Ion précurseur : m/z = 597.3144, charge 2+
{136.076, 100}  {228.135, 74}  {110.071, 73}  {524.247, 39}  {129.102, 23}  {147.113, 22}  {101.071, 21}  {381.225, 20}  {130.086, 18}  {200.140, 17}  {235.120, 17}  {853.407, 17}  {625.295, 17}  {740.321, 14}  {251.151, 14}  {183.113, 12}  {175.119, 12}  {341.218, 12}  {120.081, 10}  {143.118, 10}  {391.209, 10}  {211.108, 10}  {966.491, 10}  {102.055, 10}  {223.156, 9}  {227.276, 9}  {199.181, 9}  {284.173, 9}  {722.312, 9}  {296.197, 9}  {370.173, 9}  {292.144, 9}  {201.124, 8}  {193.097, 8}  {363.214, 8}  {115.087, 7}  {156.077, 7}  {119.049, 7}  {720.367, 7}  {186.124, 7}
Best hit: INIIDTPGHVD
Match confidence: confident
Modified residues: none | Elemental formula: C52H84N14O18 | Error: +4.6 ppm | Intensity explained: 45% | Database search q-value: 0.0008 | Measured neutral mass: 1192.614 Da | Residues whose order the peaks leave open: I1-N2, P7-G8, H9-D11
Peaks accounted for: 110.071: imm. H | 200.140: a2 | 211.108: b2-NH3 | 228.135: b2 | 292.144: int(PGH) | 341.218: b3 | 370.173: y3 | 391.209: int(PGHV) | 524.247: y5 | 625.295: y6 | 722.312: y7-H2O | 740.321: y7 | 853.407: y8 | 966.491: y9

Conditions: Peptides were generated by digestion with trypsin. The fragments were produced by HCD.